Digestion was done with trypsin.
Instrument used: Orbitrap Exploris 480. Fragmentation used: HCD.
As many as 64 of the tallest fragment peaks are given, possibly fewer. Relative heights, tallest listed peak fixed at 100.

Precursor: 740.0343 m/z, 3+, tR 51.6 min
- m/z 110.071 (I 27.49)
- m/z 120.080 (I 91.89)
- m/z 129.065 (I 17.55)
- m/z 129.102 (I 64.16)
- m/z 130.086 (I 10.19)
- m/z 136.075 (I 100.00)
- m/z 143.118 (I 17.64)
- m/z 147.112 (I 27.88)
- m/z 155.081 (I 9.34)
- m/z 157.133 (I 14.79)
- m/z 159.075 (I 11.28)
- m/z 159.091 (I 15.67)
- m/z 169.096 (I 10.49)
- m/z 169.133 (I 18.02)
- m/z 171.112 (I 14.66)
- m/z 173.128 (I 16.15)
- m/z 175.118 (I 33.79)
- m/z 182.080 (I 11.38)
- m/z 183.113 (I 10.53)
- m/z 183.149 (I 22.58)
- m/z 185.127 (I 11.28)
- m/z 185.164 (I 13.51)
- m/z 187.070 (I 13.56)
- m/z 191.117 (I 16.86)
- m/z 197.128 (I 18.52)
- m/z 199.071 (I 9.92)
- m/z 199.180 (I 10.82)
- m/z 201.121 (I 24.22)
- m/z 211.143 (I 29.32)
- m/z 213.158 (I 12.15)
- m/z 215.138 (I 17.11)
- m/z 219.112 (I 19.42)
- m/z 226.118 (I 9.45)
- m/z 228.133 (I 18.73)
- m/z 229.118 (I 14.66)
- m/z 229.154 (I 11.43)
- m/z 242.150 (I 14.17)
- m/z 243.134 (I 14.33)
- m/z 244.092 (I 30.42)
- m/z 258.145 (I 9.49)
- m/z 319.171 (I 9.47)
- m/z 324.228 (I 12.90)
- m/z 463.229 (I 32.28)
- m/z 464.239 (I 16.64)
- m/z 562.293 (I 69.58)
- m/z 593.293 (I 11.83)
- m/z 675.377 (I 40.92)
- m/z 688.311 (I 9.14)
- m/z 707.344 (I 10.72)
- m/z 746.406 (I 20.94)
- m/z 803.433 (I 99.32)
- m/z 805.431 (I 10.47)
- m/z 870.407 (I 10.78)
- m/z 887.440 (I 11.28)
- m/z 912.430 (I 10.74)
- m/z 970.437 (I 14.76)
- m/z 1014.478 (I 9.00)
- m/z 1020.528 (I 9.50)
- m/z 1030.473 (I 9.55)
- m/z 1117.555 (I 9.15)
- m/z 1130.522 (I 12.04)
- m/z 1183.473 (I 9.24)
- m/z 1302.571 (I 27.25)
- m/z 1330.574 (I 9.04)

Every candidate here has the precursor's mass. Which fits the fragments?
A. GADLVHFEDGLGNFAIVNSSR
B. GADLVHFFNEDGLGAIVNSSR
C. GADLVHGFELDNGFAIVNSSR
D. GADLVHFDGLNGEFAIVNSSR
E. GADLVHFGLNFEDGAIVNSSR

B, that is, GADLVHFFNEDGLGAIVNSSR. The number of matched b and y ions is 8 for A, 11 for B, 8 for C, 9 for D and 9 for E.

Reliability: almost certain
Fragment ions: immonium H 110.071; immonium F 120.080; b2 129.065; y1 175.118; GLG internal 228.133; LGA internal 242.150; b3 244.092; y4 463.229; y5 562.293; y6 675.377; y7 746.406; y8 803.433; b8 887.440; b10 1130.522; b12 1302.571